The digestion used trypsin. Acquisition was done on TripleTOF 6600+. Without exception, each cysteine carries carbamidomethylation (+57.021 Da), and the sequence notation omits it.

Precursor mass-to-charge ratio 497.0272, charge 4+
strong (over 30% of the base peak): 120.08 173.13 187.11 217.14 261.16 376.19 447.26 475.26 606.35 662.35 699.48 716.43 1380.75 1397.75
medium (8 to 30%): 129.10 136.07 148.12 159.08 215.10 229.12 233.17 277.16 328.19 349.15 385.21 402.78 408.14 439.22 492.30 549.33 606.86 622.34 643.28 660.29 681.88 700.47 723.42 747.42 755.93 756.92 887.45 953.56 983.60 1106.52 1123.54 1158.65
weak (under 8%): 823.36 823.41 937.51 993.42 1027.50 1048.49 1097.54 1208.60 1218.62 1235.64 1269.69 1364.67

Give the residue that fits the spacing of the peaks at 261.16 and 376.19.
gap=115.03; residue=aspartate (D); residue mass=115.03

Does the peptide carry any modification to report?
No.

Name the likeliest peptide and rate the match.
LFDVLGENNFHPLTIKK
Confidence: very strong, 99%
Alternatives: nothing close

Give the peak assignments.
376.19,b3
699.48,y6
475.26,b4
1397.75,y12
120.08,immonium F
606.35,y10²⁺
261.16,b2
187.11,int(DV-CO)
1380.75,y12-NH3
662.35,y11-NH3²⁺
233.17,a2
492.30,y8²⁺
549.33,y9²⁺
747.42,y13-NH3²⁺
755.93,y13²⁺
129.10,y1-H2O
215.10,int(DV)
385.21,int(DVLG)
983.60,y8